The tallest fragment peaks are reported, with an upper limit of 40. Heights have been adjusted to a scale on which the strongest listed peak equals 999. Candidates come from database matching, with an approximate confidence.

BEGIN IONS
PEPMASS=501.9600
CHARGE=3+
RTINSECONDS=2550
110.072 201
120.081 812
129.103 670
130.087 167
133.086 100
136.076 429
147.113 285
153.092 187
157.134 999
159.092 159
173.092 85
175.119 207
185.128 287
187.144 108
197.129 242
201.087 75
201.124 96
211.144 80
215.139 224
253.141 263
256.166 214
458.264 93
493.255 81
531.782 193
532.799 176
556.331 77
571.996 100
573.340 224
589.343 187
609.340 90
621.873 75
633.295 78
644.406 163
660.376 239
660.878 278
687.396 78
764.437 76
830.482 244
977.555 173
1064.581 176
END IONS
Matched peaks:
644.41  y5
830.48  y6
977.56  y7
1064.58  y8
532.80  y8 2+
589.34  y9 2+
660.38  y11 2+
185.13  b2
256.17  b3
157.13  a2
201.12  int LS
120.08  immonium F
159.09  immonium W
660.88  y11 2+ 13C
Top candidate: AIAALSFWQ(+0.98)KVRL (very strong)
Calculated monoisotopic mass: 1502.8609 Da
Matched intensity: 48%
Order not fixed by the main ion series: A1-I2, Q9-L13

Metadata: The analysed material came from Homo sapiens. The data were collected using HCD fragmentation.